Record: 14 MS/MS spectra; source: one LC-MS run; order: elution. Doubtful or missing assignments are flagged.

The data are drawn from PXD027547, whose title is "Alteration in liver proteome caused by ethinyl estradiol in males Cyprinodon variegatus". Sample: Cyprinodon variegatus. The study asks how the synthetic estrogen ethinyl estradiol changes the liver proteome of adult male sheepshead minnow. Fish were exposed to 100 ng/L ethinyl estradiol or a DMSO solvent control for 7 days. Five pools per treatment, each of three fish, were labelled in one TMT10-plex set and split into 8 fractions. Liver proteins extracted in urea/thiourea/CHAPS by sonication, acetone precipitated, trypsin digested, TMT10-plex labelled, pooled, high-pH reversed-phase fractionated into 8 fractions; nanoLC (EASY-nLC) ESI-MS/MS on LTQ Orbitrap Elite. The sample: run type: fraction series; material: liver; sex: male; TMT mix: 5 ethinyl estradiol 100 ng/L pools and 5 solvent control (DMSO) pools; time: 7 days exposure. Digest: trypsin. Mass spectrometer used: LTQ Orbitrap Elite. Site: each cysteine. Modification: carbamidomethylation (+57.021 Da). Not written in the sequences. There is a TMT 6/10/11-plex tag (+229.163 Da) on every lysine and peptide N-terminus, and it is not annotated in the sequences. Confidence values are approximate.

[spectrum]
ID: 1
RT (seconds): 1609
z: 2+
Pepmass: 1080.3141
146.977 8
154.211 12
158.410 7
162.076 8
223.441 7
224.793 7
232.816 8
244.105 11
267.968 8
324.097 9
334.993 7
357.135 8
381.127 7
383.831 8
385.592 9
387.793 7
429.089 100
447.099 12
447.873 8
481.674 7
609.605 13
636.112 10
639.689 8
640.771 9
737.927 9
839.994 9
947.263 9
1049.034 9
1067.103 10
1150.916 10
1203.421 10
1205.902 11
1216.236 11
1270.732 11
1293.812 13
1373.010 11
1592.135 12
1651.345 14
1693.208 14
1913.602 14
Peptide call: no peptide assigned

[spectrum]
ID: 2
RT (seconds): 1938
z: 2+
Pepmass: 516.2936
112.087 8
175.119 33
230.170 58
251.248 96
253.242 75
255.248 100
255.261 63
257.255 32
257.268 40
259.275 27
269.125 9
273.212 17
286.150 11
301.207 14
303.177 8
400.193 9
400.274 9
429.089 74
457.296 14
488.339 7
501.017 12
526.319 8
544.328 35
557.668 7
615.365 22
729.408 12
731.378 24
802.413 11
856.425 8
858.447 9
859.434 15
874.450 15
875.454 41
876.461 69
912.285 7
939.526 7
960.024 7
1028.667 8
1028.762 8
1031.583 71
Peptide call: AVGSANQR
ID confidence: highly likely, 95%
Could also be: none in contention
Ions assigned: 112.087 R-17 immonium | 175.119 y1 | 230.170 cleaved tag | 273.212 a1 | 286.150 y2-17 | 301.207 b1 | 303.177 y2 | 400.193 y3-17 | 400.274 b2 | 457.296 b3 | 526.319 b4-18 | 544.328 b4 | 615.365 b5 | 729.408 b6 | 731.378 y7 | 1031.583 parent

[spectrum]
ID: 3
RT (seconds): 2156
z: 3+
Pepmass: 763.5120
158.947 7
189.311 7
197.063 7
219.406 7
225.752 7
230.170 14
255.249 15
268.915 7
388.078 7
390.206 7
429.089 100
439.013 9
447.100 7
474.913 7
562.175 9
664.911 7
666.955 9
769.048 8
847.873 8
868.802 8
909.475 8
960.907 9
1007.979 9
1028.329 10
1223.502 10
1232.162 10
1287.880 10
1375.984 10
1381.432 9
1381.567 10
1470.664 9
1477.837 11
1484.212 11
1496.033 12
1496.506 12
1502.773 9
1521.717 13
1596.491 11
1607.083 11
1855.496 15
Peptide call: no reliable match

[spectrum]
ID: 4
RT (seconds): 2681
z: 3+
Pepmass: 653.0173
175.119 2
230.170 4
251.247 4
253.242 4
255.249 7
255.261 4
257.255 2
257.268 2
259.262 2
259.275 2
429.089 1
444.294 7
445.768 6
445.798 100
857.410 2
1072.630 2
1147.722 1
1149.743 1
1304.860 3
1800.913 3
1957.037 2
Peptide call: AQCGPKPAGSTGPDR
ID confidence: about even, 60%
Could also be: something else - about even, 40%
Ions assigned: 175.119 y1 | 230.170 cleaved tag | 857.410 y9 | 1957.037 parent

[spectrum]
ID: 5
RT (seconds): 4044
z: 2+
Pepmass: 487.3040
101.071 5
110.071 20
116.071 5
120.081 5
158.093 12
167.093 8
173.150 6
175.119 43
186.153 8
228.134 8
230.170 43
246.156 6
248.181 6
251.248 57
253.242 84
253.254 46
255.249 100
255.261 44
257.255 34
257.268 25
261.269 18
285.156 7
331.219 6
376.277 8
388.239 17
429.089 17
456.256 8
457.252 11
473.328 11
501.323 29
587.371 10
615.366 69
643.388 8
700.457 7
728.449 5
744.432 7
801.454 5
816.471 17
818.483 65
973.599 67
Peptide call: TGLNIAR
ID confidence: highly likely, 85%
Could also be: something else - less likely, 15%
Ions assigned: 158.093 y1-17 | 175.119 y1 | 230.170 cleaved tag | 246.156 y2 | 285.156 internal-GLN | 331.219 b1 | 388.239 b2 | 456.256 y4-17 | 473.328 a3 | 501.323 b3 | 587.371 a4 | 615.366 b4 | 643.388 y6 | 700.457 a5 | 728.449 b5 | 973.599 parent

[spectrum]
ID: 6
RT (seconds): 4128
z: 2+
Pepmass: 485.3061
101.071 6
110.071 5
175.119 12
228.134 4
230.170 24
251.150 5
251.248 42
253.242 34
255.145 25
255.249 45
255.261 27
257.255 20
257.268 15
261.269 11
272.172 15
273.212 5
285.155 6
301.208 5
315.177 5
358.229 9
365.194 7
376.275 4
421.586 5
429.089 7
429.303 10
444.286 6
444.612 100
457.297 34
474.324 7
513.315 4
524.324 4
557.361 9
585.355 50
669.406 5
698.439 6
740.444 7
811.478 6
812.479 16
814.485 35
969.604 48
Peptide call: AGVQIPR
ID confidence: highly likely, 85%
Could also be: something else - less likely, 15%
Ions assigned: 101.071 Q immonium | 175.119 y1 | 230.170 cleaved tag | 255.145 y2-17 | 272.172 y2 | 273.212 a1 | 285.155 internal-GVQ | 301.208 b1 | 358.229 b2 | 429.303 a3 | 457.297 b3 | 513.315 y4 | 557.361 a4 | 585.355 b4 | 669.406 y6 | 698.439 b5 | 969.604 parent

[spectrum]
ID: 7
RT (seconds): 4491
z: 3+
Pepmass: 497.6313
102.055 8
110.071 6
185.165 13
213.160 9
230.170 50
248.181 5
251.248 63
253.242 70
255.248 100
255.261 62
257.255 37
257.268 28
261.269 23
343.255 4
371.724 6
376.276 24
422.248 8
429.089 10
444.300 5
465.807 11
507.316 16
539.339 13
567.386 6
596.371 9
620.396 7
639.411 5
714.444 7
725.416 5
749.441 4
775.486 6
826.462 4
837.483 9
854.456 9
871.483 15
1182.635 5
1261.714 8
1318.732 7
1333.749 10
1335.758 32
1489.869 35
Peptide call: LRNEELMK
ID confidence: highly likely, 90%
Could also be: none in contention
Ions assigned: 102.055 E immonium | 230.170 cleaved tag | 343.255 b1 | 371.724 b4^2+ | 376.276 y1 | 507.316 y2 | 596.371 b3-17 | 620.396 y3 | 725.416 b4-17 | 749.441 y4 | 854.456 b5-17 | 871.483 b5

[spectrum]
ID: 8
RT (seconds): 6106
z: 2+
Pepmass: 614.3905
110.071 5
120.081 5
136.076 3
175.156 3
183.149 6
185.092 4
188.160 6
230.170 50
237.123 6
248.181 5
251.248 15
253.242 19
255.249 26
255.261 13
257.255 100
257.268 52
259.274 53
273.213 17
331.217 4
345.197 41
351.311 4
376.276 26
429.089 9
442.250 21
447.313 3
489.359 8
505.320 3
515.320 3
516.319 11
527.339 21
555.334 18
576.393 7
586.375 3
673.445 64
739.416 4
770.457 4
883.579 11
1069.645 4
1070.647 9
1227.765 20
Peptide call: DPLPLSK
ID confidence: about even, 45%
Could also be: DPLPSLK - less likely, 5%; something else - about even, 50%
The order of two neighbouring residues is in doubt.
Ions assigned, taking the likeliest candidate: 230.170 cleaved tag | 345.197 b1 | 376.276 y1 | 442.250 b2 | 527.339 a3 | 555.334 b3 | 576.393 y3 | 673.445 y4 | 883.579 y6 | 1227.765 parent

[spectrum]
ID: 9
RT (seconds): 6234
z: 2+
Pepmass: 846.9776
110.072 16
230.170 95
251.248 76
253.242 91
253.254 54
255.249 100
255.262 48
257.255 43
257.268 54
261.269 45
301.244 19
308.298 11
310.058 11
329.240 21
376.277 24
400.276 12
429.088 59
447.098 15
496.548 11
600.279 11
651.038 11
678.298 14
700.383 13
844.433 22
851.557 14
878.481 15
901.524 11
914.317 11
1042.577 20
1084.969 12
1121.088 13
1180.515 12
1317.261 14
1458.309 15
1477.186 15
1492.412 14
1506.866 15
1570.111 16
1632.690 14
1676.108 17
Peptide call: unknown

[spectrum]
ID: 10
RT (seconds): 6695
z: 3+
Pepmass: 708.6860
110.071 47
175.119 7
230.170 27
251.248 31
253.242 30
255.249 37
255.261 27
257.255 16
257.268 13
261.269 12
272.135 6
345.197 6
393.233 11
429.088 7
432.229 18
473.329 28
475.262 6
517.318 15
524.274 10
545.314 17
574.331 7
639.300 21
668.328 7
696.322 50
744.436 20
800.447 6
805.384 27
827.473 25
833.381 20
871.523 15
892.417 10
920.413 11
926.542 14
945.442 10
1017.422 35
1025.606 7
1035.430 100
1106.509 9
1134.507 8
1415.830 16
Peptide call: unassigned

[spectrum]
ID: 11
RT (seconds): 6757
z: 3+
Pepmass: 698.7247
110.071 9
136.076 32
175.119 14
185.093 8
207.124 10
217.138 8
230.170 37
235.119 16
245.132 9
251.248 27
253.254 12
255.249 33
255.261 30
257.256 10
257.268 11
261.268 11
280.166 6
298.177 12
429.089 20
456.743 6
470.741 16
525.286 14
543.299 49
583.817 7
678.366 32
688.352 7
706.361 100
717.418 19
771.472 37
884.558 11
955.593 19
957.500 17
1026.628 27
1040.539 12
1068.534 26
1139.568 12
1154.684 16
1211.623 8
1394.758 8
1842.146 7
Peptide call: no reliable match

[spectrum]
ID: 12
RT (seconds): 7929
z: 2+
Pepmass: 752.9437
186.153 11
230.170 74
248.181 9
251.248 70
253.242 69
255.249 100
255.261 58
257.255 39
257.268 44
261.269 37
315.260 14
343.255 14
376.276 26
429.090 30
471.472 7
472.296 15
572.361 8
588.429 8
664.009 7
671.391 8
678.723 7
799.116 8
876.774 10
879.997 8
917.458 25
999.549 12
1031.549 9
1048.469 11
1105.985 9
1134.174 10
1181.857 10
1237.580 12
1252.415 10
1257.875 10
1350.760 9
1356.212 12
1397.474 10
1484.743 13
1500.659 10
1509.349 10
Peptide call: IEQAMDLVK
ID confidence: more likely than not, 65%
Could also be: something else - less likely, 35%
Ions assigned: 230.170 cleaved tag | 315.260 a1 | 343.255 b1 | 376.276 y1 | 472.296 b2 | 572.361 a3 | 588.429 y3 | 671.391 b4 | 917.458 b6

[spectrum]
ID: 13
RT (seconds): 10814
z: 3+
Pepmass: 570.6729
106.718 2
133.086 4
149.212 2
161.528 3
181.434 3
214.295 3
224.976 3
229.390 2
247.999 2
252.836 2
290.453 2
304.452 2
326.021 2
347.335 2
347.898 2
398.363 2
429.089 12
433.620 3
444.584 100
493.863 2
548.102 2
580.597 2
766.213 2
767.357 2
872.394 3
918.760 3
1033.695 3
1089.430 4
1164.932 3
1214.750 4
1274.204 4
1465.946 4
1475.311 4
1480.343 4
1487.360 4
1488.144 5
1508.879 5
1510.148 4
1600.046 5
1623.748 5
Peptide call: no confident match

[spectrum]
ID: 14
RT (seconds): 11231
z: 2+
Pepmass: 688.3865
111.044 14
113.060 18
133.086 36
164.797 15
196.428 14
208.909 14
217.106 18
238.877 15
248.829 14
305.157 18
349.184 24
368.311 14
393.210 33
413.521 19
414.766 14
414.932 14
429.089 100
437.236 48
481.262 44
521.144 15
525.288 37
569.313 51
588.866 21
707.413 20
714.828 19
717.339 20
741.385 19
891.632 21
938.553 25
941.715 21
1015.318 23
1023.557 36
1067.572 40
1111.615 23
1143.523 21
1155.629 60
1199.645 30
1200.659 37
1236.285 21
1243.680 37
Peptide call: no peptide assigned